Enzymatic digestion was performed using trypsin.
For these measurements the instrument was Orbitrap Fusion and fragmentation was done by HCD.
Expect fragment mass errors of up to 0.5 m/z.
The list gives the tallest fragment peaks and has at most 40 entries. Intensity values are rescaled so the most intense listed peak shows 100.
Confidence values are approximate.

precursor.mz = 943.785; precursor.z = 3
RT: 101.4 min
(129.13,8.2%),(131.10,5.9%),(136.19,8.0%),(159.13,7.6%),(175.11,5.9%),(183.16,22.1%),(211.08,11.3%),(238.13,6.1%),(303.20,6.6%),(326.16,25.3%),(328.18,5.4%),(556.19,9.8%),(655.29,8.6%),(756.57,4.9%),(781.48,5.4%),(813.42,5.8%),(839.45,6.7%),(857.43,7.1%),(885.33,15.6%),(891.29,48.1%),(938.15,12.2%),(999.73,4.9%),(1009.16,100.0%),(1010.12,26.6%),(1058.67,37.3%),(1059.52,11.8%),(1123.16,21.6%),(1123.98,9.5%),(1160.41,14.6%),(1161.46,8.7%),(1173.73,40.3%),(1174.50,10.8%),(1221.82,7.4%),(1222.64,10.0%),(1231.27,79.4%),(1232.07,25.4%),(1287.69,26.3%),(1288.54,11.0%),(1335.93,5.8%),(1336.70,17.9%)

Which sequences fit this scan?
GTPLDTEVPLERVFDYSEYWEGAR, 0.99

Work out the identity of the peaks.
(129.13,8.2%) n/a,(131.10,5.9%) a2,(136.19,8.0%) Imm-Y,(159.13,7.6%) n/a,(175.11,5.9%) y1,(183.16,22.1%) n/a,(211.08,11.3%) n/a,(238.13,6.1%) b3-H2O,(303.20,6.6%) y3,(326.16,25.3%) n/a,(328.18,5.4%) n/a,(556.19,9.8%) n/a,(655.29,8.6%) b12 2+,(756.57,4.9%) n/a,(781.48,5.4%) y6,(813.42,5.8%) b8,(839.45,6.7%) y13 2+,(857.43,7.1%) n/a,(885.33,15.6%) n/a,(891.29,48.1%) y22 3+,(938.15,12.2%) precursor-H2O 3+,(999.73,4.9%) n/a,(1009.16,100.0%) y16 2+,(1010.12,26.6%) n/a,(1058.67,37.3%) y17 2+,(1059.52,11.8%) n/a,(1123.16,21.6%) y18 2+,(1123.98,9.5%) n/a,(1160.41,14.6%) y9,(1161.46,8.7%) y9 M+1,(1173.73,40.3%) y19 2+,(1174.50,10.8%) n/a,(1221.82,7.4%) n/a,(1222.64,10.0%) n/a,(1231.27,79.4%) y20 2+,(1232.07,25.4%) n/a,(1287.69,26.3%) y21 2+,(1288.54,11.0%) n/a,(1335.93,5.8%) n/a,(1336.70,17.9%) n/a